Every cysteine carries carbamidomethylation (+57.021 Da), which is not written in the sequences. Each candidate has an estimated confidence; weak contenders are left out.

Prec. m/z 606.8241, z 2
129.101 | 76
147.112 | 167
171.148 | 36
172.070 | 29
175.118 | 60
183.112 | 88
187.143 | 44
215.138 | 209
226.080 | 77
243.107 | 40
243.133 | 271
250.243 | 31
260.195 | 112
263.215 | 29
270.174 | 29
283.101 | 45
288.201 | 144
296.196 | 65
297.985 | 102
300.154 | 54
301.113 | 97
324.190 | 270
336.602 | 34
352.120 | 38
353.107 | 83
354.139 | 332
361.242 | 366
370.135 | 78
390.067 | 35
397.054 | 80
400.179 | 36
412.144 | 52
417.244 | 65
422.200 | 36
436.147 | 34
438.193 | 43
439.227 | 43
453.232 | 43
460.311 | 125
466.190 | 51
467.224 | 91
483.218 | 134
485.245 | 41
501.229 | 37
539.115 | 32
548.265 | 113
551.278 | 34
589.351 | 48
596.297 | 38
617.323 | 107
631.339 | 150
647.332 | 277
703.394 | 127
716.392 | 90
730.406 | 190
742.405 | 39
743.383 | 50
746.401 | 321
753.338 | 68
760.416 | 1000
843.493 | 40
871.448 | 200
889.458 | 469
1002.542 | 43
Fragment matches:
129.101: y1-H2O
147.112: y1
172.070: int(GN)
183.112: a2
187.143: int(TL-CO)
215.138: int(TL)
243.133: int(LE)
260.195: y2
283.101: int(EGN-H2O)
296.196: a3
300.154: int(LEG)
301.113: int(EGN)
324.190: b3
361.242: y3
400.179: int(GNEV)
453.232: b4
460.311: y4
589.351: y5
703.394: y6
742.405: y7-H2O
743.383: y7-NH3
753.338: b7
760.416: y7
871.448: y8-H2O
889.458: y8
1002.542: y9
Rank 1: (-17.03)-QVLEGNEVTLK
Chance of being right: 0.99
Elemental formula: C53H89N13O19 | Mass error: -5.0 ppm | Explained intensity: 56% | Bond coverage: 9 of 10 | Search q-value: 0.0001 | Precursor neutral mass: 1211.634 Da

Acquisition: The peptides come from proteins digested with trypsin. Instrument used: Orbitrap Fusion Lumos. Fragmentation used: HCD.